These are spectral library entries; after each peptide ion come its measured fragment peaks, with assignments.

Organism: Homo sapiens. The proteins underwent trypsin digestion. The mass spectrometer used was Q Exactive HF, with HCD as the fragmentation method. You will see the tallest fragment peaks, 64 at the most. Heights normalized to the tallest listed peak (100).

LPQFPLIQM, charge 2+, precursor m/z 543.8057
120.08 62 immonium F
127.94 9
129.10 26
132.10 15
133.03 18
133.06 18
133.09 40
150.06 72 y1
159.10 32
160.04 13
167.08 16
177.11 14
183.15 18 a2
189.11 12
205.98 72
208.30 11
210.03 26
211.14 24 b2
213.09 16
225.12 11
226.12 36
227.18 14
228.16 13
239.16 12
242.15 22
243.08 11
253.13 21
260.11 71 y2-H2O
261.09 37 y2-NH3
278.12 19 y2
291.05 13
297.62 11
304.01 32
319.65 12
324.23 23 int. PLI
339.20 24 b3
357.18 12
373.19 52 y3-H2O
376.24 10
446.74 24
458.28 16 a4
459.67 13
460.29 17
469.74 31
486.27 58 b4
486.73 13
490.11 11
500.06 57
546.19 24
549.33 11
556.34 12
583.33 45 b5
660.40 21
668.41 44 a6
696.41 100 b6
781.50 15 a7
809.49 20 b7
953.36 13
972.44 15
1082.65 12
P(correct): 99%

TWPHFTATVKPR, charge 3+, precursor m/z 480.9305
120.08 92 immonium F
129.07 41
129.10 58
130.06 10
130.09 23
132.08 34
133.06 7
136.08 59
143.08 9
147.11 29
159.09 13 immonium W
162.10 8
165.10 11
166.06 30
169.13 6
170.06 12
173.13 12 int. TV-CO
175.12 26 y1
178.05 15
185.16 15
186.12 9
187.09 31
201.12 20 int. TV
204.13 12
207.12 14 int. PH-CO
210.03 16
211.98 7
220.93 7
233.16 7
234.14 7
235.12 100 int. PH
248.16 8
257.14 10 int. HF-CO
260.14 79 a2
265.96 8
272.17 24 y2
276.13 6
276.17 11
281.15 10
285.13 18 int. HF
288.13 26 b2
304.02 6
352.87 21 y9+++
379.22 8
382.19 8 int. PHF
385.22 24 y10+++
394.14 8
400.27 17 y3
423.72 6
460.27 10 y8++
473.18 7
499.33 14 y4
510.25 6
519.80 12 y9-H2O++
528.80 49 y9++
533.79 16
568.32 9 y10-H2O++
577.33 40 y10++
600.38 15 y5
651.35 12
671.42 19 y6
685.44 19
772.47 42 y7
919.54 73 y8
P(correct): 99%

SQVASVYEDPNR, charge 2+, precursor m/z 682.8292
120.08 28
129.10 15
130.09 7
133.04 9
136.08 13 immonium Y
143.08 7
143.12 5 int. VA-CO
147.11 10
158.09 5 y1-NH3
166.06 7
169.13 17
170.57 4
171.11 8 int. VA
175.12 43 y1
178.05 9
181.06 13
197.13 9
199.07 9 b2-NH3
204.08 5
207.11 8
210.03 9
216.10 100 b2
232.07 15
232.14 10
235.11 4
237.13 13
240.13 6 int. VAS-H2O
258.14 5 int. VAS
260.09 5
262.14 8
277.12 6
287.13 5
288.13 5
290.15 12
315.17 28 b3
333.18 8
369.19 5 y3-NH3
379.14 4
386.21 71 y3
404.21 11
423.22 4
434.20 10
501.24 9 y4
565.26 16
591.29 8
594.23 4
618.28 5
630.28 9 y5
665.27 10
705.33 5
747.33 5
793.35 35 y6
834.37 6
867.43 4
892.42 15 y7
933.39 22
963.42 8
979.45 34
1032.47 7 y9-H2O
1034.45 9
1050.48 43 y9
1129.51 6
1149.55 25 y10
1194.48 5
P(correct): 99%